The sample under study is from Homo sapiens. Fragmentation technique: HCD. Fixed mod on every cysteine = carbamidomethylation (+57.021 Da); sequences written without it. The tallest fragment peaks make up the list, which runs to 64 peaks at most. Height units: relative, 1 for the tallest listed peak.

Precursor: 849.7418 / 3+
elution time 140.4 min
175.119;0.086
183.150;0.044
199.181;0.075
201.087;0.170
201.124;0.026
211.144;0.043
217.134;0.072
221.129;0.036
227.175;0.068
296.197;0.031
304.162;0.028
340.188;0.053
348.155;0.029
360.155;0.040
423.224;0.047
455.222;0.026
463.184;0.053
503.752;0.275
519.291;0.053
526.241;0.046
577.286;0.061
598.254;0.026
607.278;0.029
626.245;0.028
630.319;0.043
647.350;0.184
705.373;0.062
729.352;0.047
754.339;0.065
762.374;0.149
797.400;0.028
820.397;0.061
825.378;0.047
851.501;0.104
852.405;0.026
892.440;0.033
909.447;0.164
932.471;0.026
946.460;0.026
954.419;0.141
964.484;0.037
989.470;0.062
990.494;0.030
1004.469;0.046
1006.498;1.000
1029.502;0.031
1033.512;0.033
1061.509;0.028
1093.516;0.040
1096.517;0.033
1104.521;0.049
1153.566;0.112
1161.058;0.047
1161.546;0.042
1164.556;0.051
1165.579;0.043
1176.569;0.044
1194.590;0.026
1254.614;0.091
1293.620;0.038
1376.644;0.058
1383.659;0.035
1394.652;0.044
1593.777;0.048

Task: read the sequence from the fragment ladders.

From precursor m/z 849.7418 and charge 3+, the neutral mass comes to 2546.204 Da.

y series from the C-terminal end, starting value H2O + H+ (19.018):
y1 175.119: +156.101 = R
y2 304.162: +129.043 = E
y4 519.291: +215.129 = perhaps K + S (order unknown)
y5 647.350: +128.059 = Q
y6 762.374: +115.024 = D
y7 909.447: +147.073 = F
y8 1006.498: +97.051 = P
y9 1153.566: +147.068 = F
y10 1254.614: +101.048 = T
y11 1383.659: +129.045 = E
y13 1593.777: +210.118 = perhaps L/I + P (order unknown)
Going from the last y ion to the whole peptide (MH+): 953.43 = a stretch that the mass alone does not identify

b ladder, read from the N-terminal end, beginning with a proton (1.007):
b2 201.087: +200.080 = perhaps A + E (order unknown)
b3 348.155: +147.068 = F
b4 463.184: +115.029 = D
b5 626.245: +163.061 = Y
b6 754.339: +128.094 = K
b7 825.378: +71.039 = A
b8 954.419: +129.041 = E
b10 1164.556: +210.137 = perhaps L/I + P (order unknown)
b12 1394.652: +230.096 = perhaps E + T, or M + V (order unknown)

What the steps support is [gap 200.080]FDYKAE[gap 210.137]ETFPFDQ[gap 215.129]ER; they leave the rest open.

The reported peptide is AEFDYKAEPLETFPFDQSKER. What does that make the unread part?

AE accounts for the 200.080 gap (calc. 200.080).
PL accounts for the 210.137 gap (calc. 210.137).
SK accounts for the 215.129 gap (calc. 215.127).
The peptide's calculated mass is 2546.197 Da.

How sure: very high
Fragment assignments: 175.119: y1; 183.150: int(PL-CO); 201.087: b2; 211.144: int(PL); 304.162: y2; 340.188: int(EPL); 348.155: b3; 360.155: int(PFD); 455.222: y7++; 463.184: b4; 503.752: y8++; 519.291: y4; 526.241: b9++; 577.286: y9++; 598.254: a5; 626.245: b5; 630.319: y5-NH3; 647.350: y5; 754.339: b6; 762.374: y6; 797.400: y13++; 825.378: b7; 909.447: y7; 954.419: b8; 989.470: y8-NH3; 1006.498: y8; 1153.566: y9; 1164.556: b10; 1254.614: y10; 1376.644: b12-H2O; 1383.659: y11; 1394.652: b12; 1593.777: y13